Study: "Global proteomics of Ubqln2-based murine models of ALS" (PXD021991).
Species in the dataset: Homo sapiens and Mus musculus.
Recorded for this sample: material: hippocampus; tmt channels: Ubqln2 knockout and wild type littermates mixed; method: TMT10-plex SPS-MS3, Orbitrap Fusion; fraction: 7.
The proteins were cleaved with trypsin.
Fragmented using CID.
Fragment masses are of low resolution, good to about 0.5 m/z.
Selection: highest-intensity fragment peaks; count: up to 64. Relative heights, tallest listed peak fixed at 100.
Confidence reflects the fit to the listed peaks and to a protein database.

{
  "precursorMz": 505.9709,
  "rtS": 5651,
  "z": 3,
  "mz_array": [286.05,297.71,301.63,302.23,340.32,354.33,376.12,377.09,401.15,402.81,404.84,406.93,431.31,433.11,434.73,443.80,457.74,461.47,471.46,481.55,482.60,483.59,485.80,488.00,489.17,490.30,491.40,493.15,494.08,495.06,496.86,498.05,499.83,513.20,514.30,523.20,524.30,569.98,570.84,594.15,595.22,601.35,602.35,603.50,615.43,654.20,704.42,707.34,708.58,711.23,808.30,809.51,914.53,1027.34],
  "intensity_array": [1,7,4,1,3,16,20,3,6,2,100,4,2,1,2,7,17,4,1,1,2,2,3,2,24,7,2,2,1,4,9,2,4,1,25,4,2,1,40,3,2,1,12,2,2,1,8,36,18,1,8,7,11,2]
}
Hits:
1. [TMT6plex]-QGC[Carbamidomethyl]EPILIK[TMT6plex] | 99%
Modified residues: a TMT 6/10/11-plex tag on the N-terminus, carbamidomethylation on C3 and a TMT 6/10/11-plex tag on K9; Elemental formula: C62[13C]8H120N14[15N]2O18S; Calculated monoisotopic mass: 1514.8896 Da; Precursor mass error: +0.8 ppm; Intensity explained: 40%; Backbone bonds with an ion: 5 of 8; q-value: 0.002; Measured neutral mass: 1514.891 Da; Order taken from the database: Q1-E4
Assignments: 301.63: y3++; 376.12: y1; 377.09: y1 13C; 401.15: b5++; 406.93: y5++; 457.74: b6++; 489.17: y2; 490.30: y2 13C; 514.30: b7++; 570.84: b8++; 602.35: y3; 603.50: y3 13C; 704.42: b4; 914.53: b6